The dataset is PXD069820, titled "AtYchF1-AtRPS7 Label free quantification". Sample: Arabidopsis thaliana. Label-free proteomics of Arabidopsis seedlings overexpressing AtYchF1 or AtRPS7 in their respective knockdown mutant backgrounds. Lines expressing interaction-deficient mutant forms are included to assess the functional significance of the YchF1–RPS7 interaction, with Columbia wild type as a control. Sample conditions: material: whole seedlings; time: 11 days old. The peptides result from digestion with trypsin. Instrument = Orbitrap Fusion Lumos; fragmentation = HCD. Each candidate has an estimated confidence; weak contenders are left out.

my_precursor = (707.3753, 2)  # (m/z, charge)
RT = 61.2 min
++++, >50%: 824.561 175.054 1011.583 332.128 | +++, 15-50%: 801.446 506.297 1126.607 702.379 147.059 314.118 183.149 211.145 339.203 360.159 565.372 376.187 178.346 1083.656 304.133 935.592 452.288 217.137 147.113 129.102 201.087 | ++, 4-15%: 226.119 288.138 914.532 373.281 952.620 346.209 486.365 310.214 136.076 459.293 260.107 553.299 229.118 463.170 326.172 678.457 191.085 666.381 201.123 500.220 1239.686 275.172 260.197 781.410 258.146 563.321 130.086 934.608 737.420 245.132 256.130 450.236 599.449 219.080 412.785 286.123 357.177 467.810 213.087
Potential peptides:
- [Carbamyl]-MIDPIVNELAQK (0.90)
Formula: C61H104N16O20S
Monoisotopic mass: 1412.7334 Da
Intensity explained: 45%
Cleavages seen: 10 of 11
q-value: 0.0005
Precursor neutral mass: 1412.736 Da
Residues the ladder does not order: N7-E8
Fragment assignments: 147.11 y1 +K, 275.17 y2 +Q, 346.21 y3 +A, 459.29 y4 +L, 702.38 y6 +NE, 801.45 y7 +V, 914.53 y8 +I, 1011.58 y9 +P, 506.30 y9^2, 1126.61 y10 +D, 1239.69 y11 +I, 175.05 b1 +[Carbamyl]-M, 288.14 b2 +I, 500.22 b4 +DP, 129.10 y1-H2O, 130.09 y1-NH3, 258.15 y2-NH3, 147.06 a1, 310.21 PIV internal, 326.17 IDP internal, 357.18 NEL internal, 553.30 PIVNE internal, 666.38 PIVNEL internal